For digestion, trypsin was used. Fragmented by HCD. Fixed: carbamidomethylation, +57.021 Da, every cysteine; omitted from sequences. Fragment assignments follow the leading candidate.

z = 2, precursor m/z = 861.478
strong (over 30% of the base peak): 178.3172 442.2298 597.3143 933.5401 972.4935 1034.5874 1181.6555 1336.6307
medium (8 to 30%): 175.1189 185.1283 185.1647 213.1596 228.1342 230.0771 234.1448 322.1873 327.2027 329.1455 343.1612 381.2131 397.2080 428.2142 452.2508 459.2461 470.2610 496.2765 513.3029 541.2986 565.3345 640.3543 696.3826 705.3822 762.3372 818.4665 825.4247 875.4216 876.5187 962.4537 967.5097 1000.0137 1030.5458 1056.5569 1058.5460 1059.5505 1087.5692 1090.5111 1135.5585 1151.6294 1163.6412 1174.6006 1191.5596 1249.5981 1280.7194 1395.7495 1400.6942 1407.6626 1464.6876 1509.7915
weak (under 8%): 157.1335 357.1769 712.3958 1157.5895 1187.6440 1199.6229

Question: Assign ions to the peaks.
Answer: int(IA-CO) (157.1335); int(IA) (185.1283); a2 (185.1647); b2 (213.1596); int(LN) (228.1342); int(ND) (230.0771); y2 (234.1448); b3 (327.2027); int(NDV) (329.1455); int(LND) (343.1612); int(TGPT) (357.1769); y3 (381.2131); b4 (442.2298); y4 (452.2508); a5 (513.3029); b5 (541.2986); y5 (565.3345); y8 (876.5187); y9 (933.5401); y10 (1034.5874); y11-H2O (1163.6412); y11 (1181.6555); y12 (1280.7194); y13 (1395.7495); y14 (1509.7915)

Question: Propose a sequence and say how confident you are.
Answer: VLNDVFTGPTLIAFSK [very strong, 99%]